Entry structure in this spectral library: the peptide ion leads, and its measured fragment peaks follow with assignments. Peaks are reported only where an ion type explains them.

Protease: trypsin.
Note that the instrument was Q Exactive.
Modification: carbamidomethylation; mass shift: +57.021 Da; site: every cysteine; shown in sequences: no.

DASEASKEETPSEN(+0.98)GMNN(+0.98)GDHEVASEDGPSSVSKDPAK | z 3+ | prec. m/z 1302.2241
288.119 7 int ASE
315.202 100 y3
385.135 7 b4-H2O
403.146 7 b4
430.230 20 y4
474.185 13 b5
543.205 7 b6-H2O
561.215 9 b6
645.356 24 y6
689.314 8 b7
800.347 6 b8-H2O
818.354 21 b8
920.440 24 y18++
947.397 29 b9
1006.460 36 y20++
1015.537 6 y10
1030.435 12 b10-H2O
1048.444 31 b10
1063.979 10 y21++
1072.563 70 y11
1101.942 7 b21++
1166.455 11 b22++
1187.580 14 y12
1206.527 7 y24-NH3++
1214.538 12 b12-H2O
1215.042 32 y24++
1240.208 12 y36+++
1295.015 6 b25++
1296.225 46 p-H2O+++
1316.628 6 y13
1359.514 7 b26++
1361.594 14 b13
1403.676 16 y14
1408.053 11 b27-H2O++
1417.056 38 b27++
1420.107 9 y28-H2O++
1429.116 53 y28++
1474.709 23 y15
1476.597 24 b14
1479.642 22 y29++
1535.148 10 y30-H2O++
1544.164 12 y30++
1573.768 13 y16
1599.673 9 y31-H2O++
1621.634 6 b32-H2O++
1630.676 9 b32++
1672.709 7 y32++
1707.734 6 y33-NH3++
1716.257 10 y33++
1738.227 13 b34++
1778.721 12 b17
1786.704 13 b35-H2O++
1787.229 22 b35-NH3++
1795.734 47 b35++
1876.722 9 b18-NH3
1893.735 18 b18
2065.804 13 b20
Conf.: 95%

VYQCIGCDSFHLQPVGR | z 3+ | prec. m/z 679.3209
175.119 12 y1
232.139 23 y2
235.144 65 a2
263.140 26 b2
391.198 14 b3
403.738 14 y7++
428.262 100 y4
452.160 7 int YQC
520.788 8 y9++
556.320 44 y5
578.299 14 y10++
658.315 14 y11++
669.405 38 y6
686.824 72 y12++
743.368 31 y13++
806.469 36 y7
814.869 7 y14-NH3++
823.387 31 y14++
878.408 15 y15-H2O++
878.907 34 y15-NH3++
1040.551 13 y9
1155.581 13 y10
1372.648 21 y12
Conf.: 99%

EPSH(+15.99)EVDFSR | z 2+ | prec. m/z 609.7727
102.055 5 a1
112.087 3 imm R-NH3
120.081 5 imm F
158.093 5 y1-NH3
175.119 30 y1
199.108 4 a2
209.092 40 b2-H2O
223.083 5 int SH(+15.99)-H2O
241.092 15 int SH(+15.99)
245.124 8 y2-NH3
262.151 50 y2
296.122 6 b3-H2O
391.210 3 y3-H2O
409.219 82 y3
449.178 39 b4-H2O
487.718 5 y8-H2O++
506.234 3 y4-H2O
507.222 3 y4-NH3
524.246 100 y4
536.244 4 y9-H2O++
545.251 44 y9++
578.220 53 b5-H2O
600.766 19 p-H2O++
605.301 2 y5-H2O
623.314 36 y5
677.288 17 b6-H2O
681.285 3 int PSH(+15.99)EVD
734.344 8 y6-H2O
752.357 35 y6
792.315 20 b7-H2O
888.383 58 y7-NH3
905.414 9 y7
974.424 4 y8-H2O
992.442 33 y8
Conf.: 90%

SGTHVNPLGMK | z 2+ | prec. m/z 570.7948
84.081 39 imm K-NH3
86.097 29 imm L/I
101.108 6 imm K
104.053 43 imm M
110.071 64 imm H
129.102 60 y1-H2O
130.086 44 y1-NH3
145.061 10 b2
147.112 82 y1
209.140 6 int HV-CO
221.104 6 int TH-H2O
237.134 13 int HV
239.114 14 int TH
278.152 25 y2
335.174 59 y3
347.171 5 b7++
355.171 26 a4
365.153 12 b4-H2O
383.166 44 b4
432.221 6 b9++
448.244 100 y8++
454.238 19 a5
482.235 39 b5
489.762 9 y9-H2O++
498.768 27 y9++
527.279 14 y10++
545.312 53 y5
561.789 32 p-H2O++
578.266 8 b6-H2O
596.278 53 b6
642.326 6 y6-NH3
659.353 58 y6
693.335 7 b7
758.422 65 y7
778.421 5 a8
806.411 11 b8
845.420 7 b9-H2O
863.436 32 b9
895.485 21 y8
994.475 11 b10
Conf.: 99%

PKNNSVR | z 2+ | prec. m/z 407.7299
70.066 100 imm P
72.082 1 imm V
84.081 12 imm K-NH3
158.092 2 y1-NH3
175.119 12 y1
226.155 17 b2
229.093 2 int NN
271.140 1 b5++
274.187 2 y2
340.197 3 b3
344.194 1 y3-NH3
350.690 9 y6-NH3++
359.204 30 y6++
361.219 4 y3
398.724 2 p-H2O++
399.217 8 p-NH3++
458.238 2 y4-NH3
475.263 11 y4
572.279 6 y5-NH3
589.305 71 y5
700.377 3 y6-NH3
717.400 23 y6
Conf.: 99%